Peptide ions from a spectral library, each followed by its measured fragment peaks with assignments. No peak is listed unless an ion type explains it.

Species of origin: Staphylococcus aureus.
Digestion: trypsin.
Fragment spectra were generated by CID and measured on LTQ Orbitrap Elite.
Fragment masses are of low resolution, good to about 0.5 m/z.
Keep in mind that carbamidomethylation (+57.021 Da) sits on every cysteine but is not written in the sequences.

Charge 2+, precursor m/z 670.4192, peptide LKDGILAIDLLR
242.2 [0.08] <b2>
357.3 [0.09] <b3>
396.3 [0.05] <b4-H2O>
401.4 [0.17] <y3>
516.4 [0.14] <y4>
527.4 [0.29] <b5>
614.1 [0.20] <y11++>
629.4 [0.32] <y5>
640.4 [0.39] <b6>
641.5 [0.06] <b6 13C>
661.2 [0.21] <precursor-H2O++>
700.4 [0.55] <y6>
701.3 [0.09] <y6 13C>
711.4 [0.24] <b7>
813.5 [1.00] <y7>
824.6 [0.09] <b8>
926.7 [0.08] <y8>
927.6 [0.05] <y8 13C>
939.6 [0.24] <b9>
983.7 [0.21] <y9>
984.7 [0.07] <y9 13C>
1052.8 [0.06] <b10>
1098.7 [0.71] <y10>
1099.7 [0.39] <y10 13C>
Probability correct: 0.99